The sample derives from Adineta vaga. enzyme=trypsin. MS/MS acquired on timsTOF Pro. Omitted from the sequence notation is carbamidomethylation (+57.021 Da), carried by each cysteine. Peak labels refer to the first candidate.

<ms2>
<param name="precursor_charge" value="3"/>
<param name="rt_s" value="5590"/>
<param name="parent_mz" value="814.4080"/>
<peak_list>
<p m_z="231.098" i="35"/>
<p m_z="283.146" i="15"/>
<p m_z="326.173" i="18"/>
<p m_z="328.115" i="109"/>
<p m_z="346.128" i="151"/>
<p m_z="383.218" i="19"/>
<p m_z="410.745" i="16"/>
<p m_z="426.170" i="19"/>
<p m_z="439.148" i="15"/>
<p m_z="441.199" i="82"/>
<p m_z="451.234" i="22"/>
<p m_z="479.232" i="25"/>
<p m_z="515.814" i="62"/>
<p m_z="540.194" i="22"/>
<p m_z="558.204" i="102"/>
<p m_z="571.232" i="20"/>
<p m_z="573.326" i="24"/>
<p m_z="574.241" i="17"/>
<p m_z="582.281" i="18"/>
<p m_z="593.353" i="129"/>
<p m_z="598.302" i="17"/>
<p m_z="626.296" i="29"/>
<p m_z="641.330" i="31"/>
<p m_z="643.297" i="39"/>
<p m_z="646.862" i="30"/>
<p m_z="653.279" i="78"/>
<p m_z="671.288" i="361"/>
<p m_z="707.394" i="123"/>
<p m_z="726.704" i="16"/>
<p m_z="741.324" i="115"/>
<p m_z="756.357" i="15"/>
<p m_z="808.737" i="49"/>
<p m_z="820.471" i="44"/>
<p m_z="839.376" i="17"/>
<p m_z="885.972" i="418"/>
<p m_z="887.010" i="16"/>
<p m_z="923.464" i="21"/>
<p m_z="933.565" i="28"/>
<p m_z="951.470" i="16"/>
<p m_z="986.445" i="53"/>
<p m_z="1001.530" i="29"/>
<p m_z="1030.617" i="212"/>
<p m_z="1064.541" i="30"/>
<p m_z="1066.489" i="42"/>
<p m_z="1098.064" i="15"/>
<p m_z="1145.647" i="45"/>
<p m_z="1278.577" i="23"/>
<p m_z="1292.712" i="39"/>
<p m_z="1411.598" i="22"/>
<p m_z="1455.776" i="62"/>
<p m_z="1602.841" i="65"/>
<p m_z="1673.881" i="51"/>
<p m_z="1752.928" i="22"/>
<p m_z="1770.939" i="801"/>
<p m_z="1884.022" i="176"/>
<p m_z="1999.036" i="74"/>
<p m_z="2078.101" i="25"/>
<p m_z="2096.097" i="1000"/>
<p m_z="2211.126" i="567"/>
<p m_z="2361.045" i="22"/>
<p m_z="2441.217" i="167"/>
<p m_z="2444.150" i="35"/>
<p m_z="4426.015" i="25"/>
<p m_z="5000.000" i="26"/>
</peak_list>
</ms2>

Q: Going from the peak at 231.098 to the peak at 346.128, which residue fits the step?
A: Here the gap is 115.030, a match for aspartate (D) with its residue mass of 115.027.

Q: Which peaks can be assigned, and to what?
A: y3 (383.218); y5 (593.353); y6 (707.394); y7 (820.471); y7 2+ (410.745); y8 (933.565); y9 (1030.617); y9 2+ (515.814); y10 (1145.647); y10 2+ (573.326); y11 (1292.712); y11 2+ (646.862); y12 (1455.776); y13 (1602.841); y14 (1673.881); y15 (1770.939); y15 2+ (885.972); y16 (1884.022); y17 (1999.036); y18 (2096.097); y19 (2211.126); b2 (231.098); b3 (346.128); b5 (558.204); b6 (671.288); b8 (839.376); b9 (986.445); b12 (1411.598); y15-H2O (1752.928); y18-H2O (2078.101); b3-H2O (328.115); b5-H2O (540.194); b6-H2O (653.279); b11-H2O (1278.577); a6 (643.297); p-NH3 3+ (808.737); p (2441.217); PDL internal (326.173); YFD internal (426.170); DPDL internal (441.199); PAFY internal (479.232); PAFYF internal (626.296); PDLPAF internal (641.330); PAFYFD internal (741.324)

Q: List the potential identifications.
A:
1. TEDPDLPAFYFDPLINPIAHR: high

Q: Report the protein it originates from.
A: Pre-mRNA-processing-splicing factor 8 (XAT740_LOCUS2869, A0A813SPT7, Adineta ricciae), residues 385 to 405 (other genes whose proteins hold it: 12).

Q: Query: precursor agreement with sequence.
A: The m/z calculates to 814.4094, so the error is -1.7 ppm.